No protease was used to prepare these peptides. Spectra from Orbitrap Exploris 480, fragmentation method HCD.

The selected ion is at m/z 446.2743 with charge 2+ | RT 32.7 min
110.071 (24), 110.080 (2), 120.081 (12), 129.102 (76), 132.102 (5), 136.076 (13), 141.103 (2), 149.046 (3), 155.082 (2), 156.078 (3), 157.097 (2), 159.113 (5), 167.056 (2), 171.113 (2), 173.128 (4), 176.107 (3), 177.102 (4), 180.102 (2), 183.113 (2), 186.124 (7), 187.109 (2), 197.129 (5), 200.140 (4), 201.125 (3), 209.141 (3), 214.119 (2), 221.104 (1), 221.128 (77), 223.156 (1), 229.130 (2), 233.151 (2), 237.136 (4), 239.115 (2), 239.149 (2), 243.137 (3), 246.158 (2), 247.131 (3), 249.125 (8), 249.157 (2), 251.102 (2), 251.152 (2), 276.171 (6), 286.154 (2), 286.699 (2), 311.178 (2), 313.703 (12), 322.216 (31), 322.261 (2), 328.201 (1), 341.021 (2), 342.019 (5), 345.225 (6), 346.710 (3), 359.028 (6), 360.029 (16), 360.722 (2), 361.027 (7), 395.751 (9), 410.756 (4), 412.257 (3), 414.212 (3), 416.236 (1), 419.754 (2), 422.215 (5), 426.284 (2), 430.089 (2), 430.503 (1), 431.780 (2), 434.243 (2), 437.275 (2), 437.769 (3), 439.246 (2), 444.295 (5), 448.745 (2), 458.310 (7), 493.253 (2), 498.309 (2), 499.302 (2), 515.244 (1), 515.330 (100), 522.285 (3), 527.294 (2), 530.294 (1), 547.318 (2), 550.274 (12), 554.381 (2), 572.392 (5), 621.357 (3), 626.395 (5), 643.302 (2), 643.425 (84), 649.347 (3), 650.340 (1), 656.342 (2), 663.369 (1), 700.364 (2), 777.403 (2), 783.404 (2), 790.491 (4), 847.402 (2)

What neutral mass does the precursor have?
The value is 890.534 Da, the product of (m/z − 1.00728) and 2.

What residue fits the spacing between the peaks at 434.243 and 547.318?
Gap: 113.075 | Match: leucine or isoleucine (L/I) | Residue mass: 113.084

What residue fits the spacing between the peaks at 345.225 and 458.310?
Measured gap 113.085 versus residue mass 113.084: a match to leucine or isoleucine (L/I).

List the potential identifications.
- TFKGIVRA (prob. 0.99)

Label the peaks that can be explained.
120.081 imm F, 171.113 int. GI, 186.124 int. KG, 221.128 a2, 229.130 y2-NH3, 246.158 y2, 249.125 b2, 276.171 int. FK, 313.703 y6-NH3^2+, 322.216 y6^2+, 328.201 y3-NH3, 345.225 y3, 395.751 y7^2+, 416.236 b4-H2O, 426.284 int. GIVR, 434.243 b4, 437.275 parent-H2O^2+, 458.310 y4, 498.309 y5-NH3, 515.330 y5, 530.294 b5-NH3, 547.318 b5, 626.395 y6-NH3, 643.425 y6, 790.491 y7